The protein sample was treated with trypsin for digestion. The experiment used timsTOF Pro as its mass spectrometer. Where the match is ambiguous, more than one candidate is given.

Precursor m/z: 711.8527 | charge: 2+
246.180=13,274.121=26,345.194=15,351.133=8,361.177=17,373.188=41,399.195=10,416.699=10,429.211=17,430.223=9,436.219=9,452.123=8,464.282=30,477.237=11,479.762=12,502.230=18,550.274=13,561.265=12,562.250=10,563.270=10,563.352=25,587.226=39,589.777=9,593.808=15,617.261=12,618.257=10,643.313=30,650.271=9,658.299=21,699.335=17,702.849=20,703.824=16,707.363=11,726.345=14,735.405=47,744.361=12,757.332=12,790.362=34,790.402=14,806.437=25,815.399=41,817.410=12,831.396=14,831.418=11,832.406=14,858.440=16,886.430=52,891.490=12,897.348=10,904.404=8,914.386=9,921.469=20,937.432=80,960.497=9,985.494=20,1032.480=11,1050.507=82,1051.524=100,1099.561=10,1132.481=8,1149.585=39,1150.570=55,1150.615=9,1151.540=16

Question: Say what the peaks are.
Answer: 246.180: y2 +VK, 464.282: y4 +AF, 563.352: y5 +V, 735.405: y7 +GD, 806.437: y8 +A, 921.469: y9 +D, 1050.507: y10 +E, 1149.585: y11 +V, 274.121: b2 +C[Carbamidomethyl]L, 373.188: b3 +V, 502.230: b4 +E, 617.261: b5 +D, 1032.480: y10-H2O, 345.194: a3, 702.849: parent-H2O++

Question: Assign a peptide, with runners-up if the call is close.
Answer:
1. C[Carbamidomethyl]LVEDAGDVAFVK (confidence 99%)